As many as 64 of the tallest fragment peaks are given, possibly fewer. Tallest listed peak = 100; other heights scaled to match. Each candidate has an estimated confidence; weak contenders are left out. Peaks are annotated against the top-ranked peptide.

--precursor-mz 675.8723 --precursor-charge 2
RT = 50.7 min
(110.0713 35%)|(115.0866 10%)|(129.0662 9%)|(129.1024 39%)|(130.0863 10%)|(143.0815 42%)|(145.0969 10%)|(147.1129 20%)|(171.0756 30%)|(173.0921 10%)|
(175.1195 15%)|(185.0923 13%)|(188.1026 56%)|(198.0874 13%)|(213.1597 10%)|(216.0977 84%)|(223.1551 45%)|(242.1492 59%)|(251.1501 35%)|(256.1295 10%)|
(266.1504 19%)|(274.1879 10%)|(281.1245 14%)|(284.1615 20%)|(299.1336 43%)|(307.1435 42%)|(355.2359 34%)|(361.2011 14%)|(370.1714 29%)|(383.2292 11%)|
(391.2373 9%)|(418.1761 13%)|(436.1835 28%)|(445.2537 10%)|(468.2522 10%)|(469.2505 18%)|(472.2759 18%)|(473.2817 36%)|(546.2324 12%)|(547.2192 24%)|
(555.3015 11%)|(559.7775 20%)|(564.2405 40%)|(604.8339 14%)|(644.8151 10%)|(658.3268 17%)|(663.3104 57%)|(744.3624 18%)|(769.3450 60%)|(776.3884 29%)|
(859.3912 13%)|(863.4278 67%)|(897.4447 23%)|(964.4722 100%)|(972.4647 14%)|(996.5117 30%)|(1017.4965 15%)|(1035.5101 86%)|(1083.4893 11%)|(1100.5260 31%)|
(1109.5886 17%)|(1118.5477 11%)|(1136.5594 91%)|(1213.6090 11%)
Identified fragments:
mz,ion
147.1129,y(1) +K
769.3450,y(7)
897.4447,y(8) +K
996.5117,y(9) +V
1109.5886,y(10) +I
555.3015,y(10)++
604.8339,y(11)++ +V
143.0815,b(1) +(+43.01)-V
242.1492,b(2) +V
355.2359,b(3) +I
129.1024,y(1)-H2O
130.0863,y(1)-NH3
115.0866,a(1)
110.0713,imm. H
Peptide: (+43.01)-VVIVKPHDEGSK
P(correct): 0.85
Next best: another sequence or form (0.15)
PTMs: carbamylation on the N-terminus | Molecular formula: C59H99N17O19 | Calculated mass: 1349.7303 Da | Mass error: -0.2 ppm | Explained intensity: 23% | Cleavages seen: 6 of 11 | Measured neutral mass: 1349.730 Da | Residues the ladder does not order: P6-S11

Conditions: Cleaved with trypsin. Fragmentation mode: HCD.